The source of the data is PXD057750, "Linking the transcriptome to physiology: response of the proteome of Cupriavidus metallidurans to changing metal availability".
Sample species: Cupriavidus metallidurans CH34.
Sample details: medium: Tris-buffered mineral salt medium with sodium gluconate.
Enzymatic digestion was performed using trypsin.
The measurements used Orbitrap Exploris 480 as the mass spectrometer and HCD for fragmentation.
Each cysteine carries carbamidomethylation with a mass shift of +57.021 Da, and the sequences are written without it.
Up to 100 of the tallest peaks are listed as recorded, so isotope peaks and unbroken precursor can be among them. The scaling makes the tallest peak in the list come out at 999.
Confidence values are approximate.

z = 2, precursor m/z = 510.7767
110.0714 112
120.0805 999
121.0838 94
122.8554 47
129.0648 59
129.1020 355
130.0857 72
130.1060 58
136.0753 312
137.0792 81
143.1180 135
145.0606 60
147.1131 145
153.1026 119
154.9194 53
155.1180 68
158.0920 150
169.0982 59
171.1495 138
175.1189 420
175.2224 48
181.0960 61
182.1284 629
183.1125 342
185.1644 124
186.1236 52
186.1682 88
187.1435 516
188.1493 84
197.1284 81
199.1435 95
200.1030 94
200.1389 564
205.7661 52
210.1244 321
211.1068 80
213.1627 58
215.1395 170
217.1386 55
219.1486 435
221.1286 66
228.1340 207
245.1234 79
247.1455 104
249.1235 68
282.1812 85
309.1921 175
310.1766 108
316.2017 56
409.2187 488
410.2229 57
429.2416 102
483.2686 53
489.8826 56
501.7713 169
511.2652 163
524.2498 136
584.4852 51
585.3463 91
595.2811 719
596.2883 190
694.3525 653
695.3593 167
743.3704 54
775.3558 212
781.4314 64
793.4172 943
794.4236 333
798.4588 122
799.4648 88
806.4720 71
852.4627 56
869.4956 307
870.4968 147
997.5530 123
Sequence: QVVVADFSR
Est. probability: 99%
Other contenders: n/a
Elemental formula: C45H73N13O14 | Monoisotopic mass: 1019.5400 Da | Bond coverage: 6 of 8 | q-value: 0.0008 | Species: Cupriavidus metallidurans | Observed mass: 1019.539 Da
Peak identities: 175.1189: y1 +R | 409.2187: y3 +FS | 524.2498: y4 +D | 595.2811: y5 +A | 694.3525: y6 +V | 793.4172: y7 +V | 228.1340: b2 +QV | 158.0920: y1-NH3 | 245.1234: y2-NH3 | 210.1244: b2-H2O | 211.1068: b2-NH3 | 309.1921: b3-H2O | 310.1766: b3-NH3 | 200.1389: a2 | 501.7713: parent-H2O(2+) | 171.1495: internal VV-CO | 199.1435: internal VV | 120.0805: F immonium | 121.0838: F immonium M+1 | 410.2229: y3 M+1 | 596.2883: y5 M+1 | 695.3593: y6 M+1 | 794.4236: y7 M+1